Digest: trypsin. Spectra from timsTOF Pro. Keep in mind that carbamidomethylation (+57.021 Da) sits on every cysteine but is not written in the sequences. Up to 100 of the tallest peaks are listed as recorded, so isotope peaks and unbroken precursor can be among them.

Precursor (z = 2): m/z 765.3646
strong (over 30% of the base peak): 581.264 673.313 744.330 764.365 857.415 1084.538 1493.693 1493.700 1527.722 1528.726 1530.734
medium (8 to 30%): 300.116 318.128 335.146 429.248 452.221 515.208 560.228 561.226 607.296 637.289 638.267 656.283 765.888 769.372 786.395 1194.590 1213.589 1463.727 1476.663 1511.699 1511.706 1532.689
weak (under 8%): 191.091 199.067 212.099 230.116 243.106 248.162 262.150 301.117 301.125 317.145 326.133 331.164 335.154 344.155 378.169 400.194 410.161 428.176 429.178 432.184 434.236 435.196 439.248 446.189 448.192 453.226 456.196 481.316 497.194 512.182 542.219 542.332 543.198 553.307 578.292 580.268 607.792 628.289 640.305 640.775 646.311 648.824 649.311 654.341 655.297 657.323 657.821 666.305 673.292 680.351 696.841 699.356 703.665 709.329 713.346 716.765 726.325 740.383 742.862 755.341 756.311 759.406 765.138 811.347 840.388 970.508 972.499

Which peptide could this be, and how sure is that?
DTTQNLLYENYR
ID confidence: 99%

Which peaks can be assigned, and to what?
199.067: b2-H2O
243.106: int. QN
300.116: b3-H2O
318.128: b3
344.155: int. TQN
428.176: b4-H2O
429.178: b4-H2O iso1
435.196: y3-NH3
446.189: b4
452.221: y3
453.226: y3 iso1
542.219: b5-H2O
543.198: b5-NH3
560.228: b5
581.264: y4
655.297: b6-H2O
656.283: b6-NH3
657.323: y10 2+
657.821: y10 2+ iso1
673.313: b6
726.325: y5-H2O
744.330: y5
769.372: b7-NH3
786.395: b7
840.388: y6-NH3
857.415: y6
970.508: y7
1084.538: y8
1194.590: y9-H2O